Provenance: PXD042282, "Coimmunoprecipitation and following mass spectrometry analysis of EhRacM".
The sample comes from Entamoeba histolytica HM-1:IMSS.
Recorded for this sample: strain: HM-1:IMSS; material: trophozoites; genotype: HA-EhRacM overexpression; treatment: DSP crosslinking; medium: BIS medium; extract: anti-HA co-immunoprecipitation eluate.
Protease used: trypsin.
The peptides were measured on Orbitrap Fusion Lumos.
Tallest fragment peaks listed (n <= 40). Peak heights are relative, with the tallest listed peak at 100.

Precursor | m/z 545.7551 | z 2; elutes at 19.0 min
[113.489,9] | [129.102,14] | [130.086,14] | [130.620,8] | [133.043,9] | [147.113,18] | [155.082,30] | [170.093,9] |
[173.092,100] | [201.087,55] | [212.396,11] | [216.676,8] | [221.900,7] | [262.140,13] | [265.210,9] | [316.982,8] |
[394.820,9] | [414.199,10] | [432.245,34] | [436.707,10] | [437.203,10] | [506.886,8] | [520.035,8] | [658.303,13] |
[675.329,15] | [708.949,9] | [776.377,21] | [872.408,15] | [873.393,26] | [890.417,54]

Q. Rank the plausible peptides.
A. AENTQDGIDK
Probability: 0.99
Competing matches: none

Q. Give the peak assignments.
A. y1 147.113 | y2 262.140 | y4 432.245 | y6 675.329 | y7 776.377 | y8 890.417 | b2 201.087 | y1-H2O 129.102 | y1-NH3 130.086 | y6-NH3 658.303 | y8-H2O 872.408 | y8-NH3 873.393 | y8-H2O++ 436.707 | y8-NH3++ 437.203 | a2 173.092 | QDGI internal 414.199

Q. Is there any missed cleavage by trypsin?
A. It has none.

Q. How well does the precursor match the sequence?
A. That is an error of +1.7 ppm, since the calculated m/z is 545.7542.

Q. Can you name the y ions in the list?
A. y1, y2, y4, y6, y7 and y8.